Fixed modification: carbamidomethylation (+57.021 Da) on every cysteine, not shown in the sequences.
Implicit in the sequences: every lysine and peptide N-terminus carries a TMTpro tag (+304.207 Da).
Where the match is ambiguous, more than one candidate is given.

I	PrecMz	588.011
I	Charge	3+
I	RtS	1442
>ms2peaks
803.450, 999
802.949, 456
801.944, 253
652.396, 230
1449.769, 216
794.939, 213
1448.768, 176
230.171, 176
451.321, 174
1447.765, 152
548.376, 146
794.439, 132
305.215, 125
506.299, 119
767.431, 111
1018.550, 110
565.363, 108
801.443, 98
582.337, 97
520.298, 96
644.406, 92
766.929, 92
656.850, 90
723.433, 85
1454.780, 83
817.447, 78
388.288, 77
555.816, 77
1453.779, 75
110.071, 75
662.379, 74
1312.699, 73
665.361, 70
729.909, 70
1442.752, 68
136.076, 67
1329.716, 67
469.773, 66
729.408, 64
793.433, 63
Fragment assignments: 451.32 y1 +K, 565.36 y2 +N, 652.40 y3 +S, 723.43 y4 +A, 469.77 b5^2, 520.30 b6^2 +T, 555.82 b7^2 +A, 644.41 b3-17, 582.34 precursor-17^3, 136.08 immonium Y, 305.22 whole tag
Putative peptide: RLSYNTASNK
Confidence: almost certain
Modifications: only the fixed ones; Elemental formula: C64[13C]14H130N18[15N]4O23; Explained intensity: 21%; Backbone bonds with an ion: 5 of 9; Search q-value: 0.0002; Protein: Large ribosomal subunit protein eL34 (Rpl34, Q9D1R9); Location: 10-19; Order not fixed by the main ion series: R1-N5

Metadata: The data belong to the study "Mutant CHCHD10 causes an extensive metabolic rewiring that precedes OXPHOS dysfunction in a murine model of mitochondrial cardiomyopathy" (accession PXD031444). Sampled organism(s): Mus musculus. Experimental condition: material: heart. The digestion used trypsin. Fragmentation: HCD; instrument: Orbitrap Fusion Lumos.